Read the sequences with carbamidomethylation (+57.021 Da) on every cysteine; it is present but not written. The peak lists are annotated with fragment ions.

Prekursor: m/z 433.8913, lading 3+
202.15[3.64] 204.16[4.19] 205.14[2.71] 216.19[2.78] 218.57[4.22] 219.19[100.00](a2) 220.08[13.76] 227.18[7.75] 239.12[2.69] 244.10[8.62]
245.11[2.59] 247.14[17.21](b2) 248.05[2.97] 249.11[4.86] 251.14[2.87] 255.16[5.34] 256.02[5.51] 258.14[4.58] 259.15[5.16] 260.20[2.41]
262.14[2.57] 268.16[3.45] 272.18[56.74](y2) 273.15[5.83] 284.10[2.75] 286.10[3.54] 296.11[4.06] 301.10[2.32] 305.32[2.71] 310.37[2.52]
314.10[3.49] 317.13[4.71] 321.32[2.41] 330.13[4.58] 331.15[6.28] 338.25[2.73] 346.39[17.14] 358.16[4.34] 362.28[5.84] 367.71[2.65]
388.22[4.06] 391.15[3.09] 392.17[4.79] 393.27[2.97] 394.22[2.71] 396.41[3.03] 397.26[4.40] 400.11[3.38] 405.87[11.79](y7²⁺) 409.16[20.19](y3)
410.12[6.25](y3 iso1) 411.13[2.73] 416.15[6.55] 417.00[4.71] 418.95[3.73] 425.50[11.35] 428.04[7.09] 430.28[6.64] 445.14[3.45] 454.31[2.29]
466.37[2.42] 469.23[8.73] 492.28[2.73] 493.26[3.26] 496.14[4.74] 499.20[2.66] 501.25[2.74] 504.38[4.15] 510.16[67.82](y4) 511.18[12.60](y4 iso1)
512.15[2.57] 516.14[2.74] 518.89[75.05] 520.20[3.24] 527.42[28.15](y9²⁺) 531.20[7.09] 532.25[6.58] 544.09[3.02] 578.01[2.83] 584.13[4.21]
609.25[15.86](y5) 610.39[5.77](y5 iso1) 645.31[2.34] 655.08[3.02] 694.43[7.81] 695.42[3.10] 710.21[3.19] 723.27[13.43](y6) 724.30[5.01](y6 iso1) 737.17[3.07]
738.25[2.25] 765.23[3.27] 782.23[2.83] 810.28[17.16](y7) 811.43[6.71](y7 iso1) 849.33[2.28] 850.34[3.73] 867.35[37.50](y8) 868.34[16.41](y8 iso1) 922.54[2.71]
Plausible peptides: {"FVWGSNVTHPR": "99%"}
Molecular formula: C60H86N18O15 | Bond coverage: 8 of 10 | Source protein: Probable NADH-dependent butanol dehydrogenase 2 (yugK, O05240) | Location: 161-171 | Observed mass: 1298.652 Da

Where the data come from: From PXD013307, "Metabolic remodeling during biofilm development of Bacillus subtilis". Species sampled: Bacillus subtilis subsp. subtilis NCIB 3610 = ATCC 6051 = DSM 10. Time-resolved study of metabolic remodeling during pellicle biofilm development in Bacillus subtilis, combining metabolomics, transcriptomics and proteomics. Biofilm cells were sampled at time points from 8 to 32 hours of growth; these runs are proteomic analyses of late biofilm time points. enzyme=trypsin. Peptide fragmentation: HCD. Fragment masses are of low resolution, good to about 0.5 m/z.